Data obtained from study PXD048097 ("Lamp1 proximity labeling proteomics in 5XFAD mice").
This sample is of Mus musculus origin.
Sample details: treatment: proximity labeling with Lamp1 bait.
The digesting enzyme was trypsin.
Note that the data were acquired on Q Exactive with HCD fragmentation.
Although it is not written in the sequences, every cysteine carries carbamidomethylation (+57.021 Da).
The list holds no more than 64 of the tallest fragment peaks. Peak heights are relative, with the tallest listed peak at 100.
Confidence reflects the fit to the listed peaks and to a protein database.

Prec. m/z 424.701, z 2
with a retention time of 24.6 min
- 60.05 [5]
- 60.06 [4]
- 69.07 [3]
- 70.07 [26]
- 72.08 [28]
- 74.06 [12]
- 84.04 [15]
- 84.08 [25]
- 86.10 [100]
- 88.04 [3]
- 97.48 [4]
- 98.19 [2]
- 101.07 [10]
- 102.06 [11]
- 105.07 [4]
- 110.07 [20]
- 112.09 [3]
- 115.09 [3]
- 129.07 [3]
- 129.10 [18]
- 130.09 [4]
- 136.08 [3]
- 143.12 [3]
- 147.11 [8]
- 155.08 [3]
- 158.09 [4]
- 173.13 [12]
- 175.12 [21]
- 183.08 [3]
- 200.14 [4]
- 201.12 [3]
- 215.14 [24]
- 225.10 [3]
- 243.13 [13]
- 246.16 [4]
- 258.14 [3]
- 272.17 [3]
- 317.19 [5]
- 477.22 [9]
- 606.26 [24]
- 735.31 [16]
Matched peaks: 175.12 y1 +R; 246.16 y2 +A; 317.19 y3 +A; 477.22 y4 +C; 606.26 y5 +E; 735.31 y6 +E; 243.13 b2 +IE; 158.09 y1-NH3; 215.14 a2; 84.04 imm E-H2O; 86.10 imm L/I; 102.06 imm E; 112.09 imm R-NH3
Sequences that fit:
1. IEECAAR (firm)
Modifications: only the fixed ones | Elemental formula: C33H57N11O13S | Cleavages seen: 6 of 6 | Source protein: Methylmalonyl-CoA mutase, mitochondrial (Mmut, P16332) | Residues: 466-472 | Species: Mus musculus | Observed mass: 847.387 Da | Order not shown by the fragments: none